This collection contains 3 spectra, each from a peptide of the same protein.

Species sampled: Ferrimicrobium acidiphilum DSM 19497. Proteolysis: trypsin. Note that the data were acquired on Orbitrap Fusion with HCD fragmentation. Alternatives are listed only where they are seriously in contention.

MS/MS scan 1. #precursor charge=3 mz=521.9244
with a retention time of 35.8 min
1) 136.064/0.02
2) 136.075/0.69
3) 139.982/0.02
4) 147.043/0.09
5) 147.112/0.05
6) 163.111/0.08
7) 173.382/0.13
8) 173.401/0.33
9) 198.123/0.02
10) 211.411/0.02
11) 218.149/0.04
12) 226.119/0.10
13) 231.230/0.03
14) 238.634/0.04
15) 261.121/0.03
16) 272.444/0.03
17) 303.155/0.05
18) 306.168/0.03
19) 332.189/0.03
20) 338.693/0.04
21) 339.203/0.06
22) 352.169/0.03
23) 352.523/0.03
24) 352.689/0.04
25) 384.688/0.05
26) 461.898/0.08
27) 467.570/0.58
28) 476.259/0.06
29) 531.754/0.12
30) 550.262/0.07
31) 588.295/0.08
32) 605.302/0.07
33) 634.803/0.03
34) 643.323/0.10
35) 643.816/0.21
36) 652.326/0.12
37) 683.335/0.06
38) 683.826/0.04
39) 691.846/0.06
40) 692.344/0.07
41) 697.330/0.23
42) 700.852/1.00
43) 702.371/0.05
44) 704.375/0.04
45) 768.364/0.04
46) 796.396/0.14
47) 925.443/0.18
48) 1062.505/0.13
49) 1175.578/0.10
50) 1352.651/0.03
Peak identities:
mz,ion
147.112,y1
218.149,y2
332.189,y3
550.262,y4
697.330,y5
796.396,y6
925.443,y7
1062.505,y8
531.754,y8^2
1175.578,y9
588.295,y9^2
652.326,y10^2
700.852,y11^2
467.570,y11^3
261.121,b2
768.364,b6
384.688,b6^2
643.323,y10-H2O^2
643.816,y10-NH3^2
691.846,y11-H2O^2
692.344,y11-NH3^2
198.123,int. PQ-CO
226.119,int. PQ
339.203,int. PQL
476.259,int. PQLH
605.302,int. PQLHE
704.375,int. PQLHEV
136.075,Y immonium
Candidates:
1. YPQLHEVFW(diox)NAK (confidence 90%)

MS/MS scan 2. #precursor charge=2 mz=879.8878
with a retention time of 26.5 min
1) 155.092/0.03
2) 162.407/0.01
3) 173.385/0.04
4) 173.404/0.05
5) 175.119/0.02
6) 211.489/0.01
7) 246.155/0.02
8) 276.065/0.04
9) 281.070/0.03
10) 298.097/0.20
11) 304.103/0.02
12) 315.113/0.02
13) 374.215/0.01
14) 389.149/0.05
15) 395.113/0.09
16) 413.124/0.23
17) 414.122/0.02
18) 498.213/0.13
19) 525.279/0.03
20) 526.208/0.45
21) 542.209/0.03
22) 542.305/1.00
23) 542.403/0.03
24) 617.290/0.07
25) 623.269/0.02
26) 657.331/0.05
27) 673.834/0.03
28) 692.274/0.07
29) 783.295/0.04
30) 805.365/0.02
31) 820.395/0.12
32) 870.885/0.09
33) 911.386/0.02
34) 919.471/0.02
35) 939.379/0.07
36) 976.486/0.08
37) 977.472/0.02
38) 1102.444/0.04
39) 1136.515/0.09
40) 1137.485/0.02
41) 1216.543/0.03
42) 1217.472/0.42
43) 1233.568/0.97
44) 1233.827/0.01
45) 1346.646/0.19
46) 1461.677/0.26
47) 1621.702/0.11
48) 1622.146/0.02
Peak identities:
mz,ion
175.119,y1
246.155,y2
374.215,y3
542.305,y5
657.331,y6
820.395,y7
919.471,y8
976.486,y9
1136.515,y10
1233.568,y11
617.290,y11^2
1346.646,y12
673.834,y12^2
1461.677,y13
1621.702,y14
298.097,b2
413.124,b3
526.208,b4
783.295,b6
939.379,b8
1102.444,b9
1217.472,b10
525.279,y5-NH3
1216.543,y11-NH3
395.113,b3-H2O
498.213,a4
911.386,a8
870.885,precursor-H2O^2
276.065,int. C(cam)D
315.113,int. PC(cam)G
389.149,int. C(cam)DL
692.274,int. PC(cam)GVYD
Candidates:
1. HC(cam)DLPC(cam)GVYDPAQAR (confidence 99%)

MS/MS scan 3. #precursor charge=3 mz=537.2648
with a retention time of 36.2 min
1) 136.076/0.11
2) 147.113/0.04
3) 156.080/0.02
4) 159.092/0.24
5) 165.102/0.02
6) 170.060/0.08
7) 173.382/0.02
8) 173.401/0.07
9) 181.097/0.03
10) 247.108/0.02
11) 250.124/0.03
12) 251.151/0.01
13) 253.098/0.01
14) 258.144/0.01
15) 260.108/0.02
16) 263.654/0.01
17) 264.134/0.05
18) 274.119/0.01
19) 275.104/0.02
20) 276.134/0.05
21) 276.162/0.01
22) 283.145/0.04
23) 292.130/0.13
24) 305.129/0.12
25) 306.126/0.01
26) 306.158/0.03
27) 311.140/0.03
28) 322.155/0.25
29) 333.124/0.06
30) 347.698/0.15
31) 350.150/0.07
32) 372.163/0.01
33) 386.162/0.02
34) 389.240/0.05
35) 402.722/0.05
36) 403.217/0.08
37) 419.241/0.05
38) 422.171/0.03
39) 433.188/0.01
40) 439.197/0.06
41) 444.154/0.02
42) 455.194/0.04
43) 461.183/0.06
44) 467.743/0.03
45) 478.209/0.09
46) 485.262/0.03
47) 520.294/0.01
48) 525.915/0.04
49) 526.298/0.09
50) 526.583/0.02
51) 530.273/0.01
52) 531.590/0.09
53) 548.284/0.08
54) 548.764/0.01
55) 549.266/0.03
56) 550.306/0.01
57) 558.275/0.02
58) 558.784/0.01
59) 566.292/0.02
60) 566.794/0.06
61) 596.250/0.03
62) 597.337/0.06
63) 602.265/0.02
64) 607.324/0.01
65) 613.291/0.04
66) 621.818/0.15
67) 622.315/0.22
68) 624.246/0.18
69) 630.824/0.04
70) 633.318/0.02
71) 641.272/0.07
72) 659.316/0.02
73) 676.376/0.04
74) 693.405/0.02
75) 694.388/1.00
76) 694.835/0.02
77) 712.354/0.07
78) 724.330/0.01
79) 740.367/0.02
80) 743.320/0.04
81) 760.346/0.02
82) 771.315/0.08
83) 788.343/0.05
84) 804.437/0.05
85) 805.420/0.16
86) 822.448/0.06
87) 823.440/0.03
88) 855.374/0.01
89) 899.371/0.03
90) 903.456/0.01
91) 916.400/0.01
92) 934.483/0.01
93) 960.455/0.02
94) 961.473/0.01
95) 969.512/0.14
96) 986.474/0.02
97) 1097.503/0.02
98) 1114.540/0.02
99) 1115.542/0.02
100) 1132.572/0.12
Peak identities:
mz,ion
147.113,y1
389.240,y3
526.298,y4
263.654,y4^2
597.337,y5
694.388,y6
347.698,y6^2
822.448,y7
969.512,y8
485.262,y8^2
1132.572,y9
566.794,y9^2
630.824,y10^2
712.354,y11^2
350.150,b2
478.209,b3
641.272,b4
788.343,b5
916.400,b6
258.144,y2-H2O
676.376,y6-H2O
804.437,y7-H2O
805.420,y7-NH3
402.722,y7-H2O^2
403.217,y7-NH3^2
558.275,y9-NH3^2
621.818,y10-H2O^2
622.315,y10-NH3^2
461.183,b3-NH3
624.246,b4-NH3
771.315,b5-NH3
899.371,b6-NH3
322.155,a2
760.346,a5
531.590,precursor-NH3^3
251.151,int. HL
264.134,int. YQ-CO
276.134,int. FQ
283.145,int. YF-CO
292.130,int. YQ
306.158,int. PAH
311.140,int. YF
419.241,int. PAHL
439.197,int. QYF
455.194,int. YQY
548.284,int. PAHLE
602.265,int. YQYF
136.076,Y immonium
159.092,W immonium
Candidates:
1. WYQYFQPAHLEK (confidence 99%)

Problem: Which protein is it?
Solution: Superoxide dismutase [Ni] (sodN, A0A0D8FWJ3).

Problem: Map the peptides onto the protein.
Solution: HCDLPCGVYDPAQAR (88-102), WYQYFQPAHLEK (146-157), YPQLHEVFWNAK (158-169).

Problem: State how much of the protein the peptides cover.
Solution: The coverage comes to 39 of 203 residues, or 19%.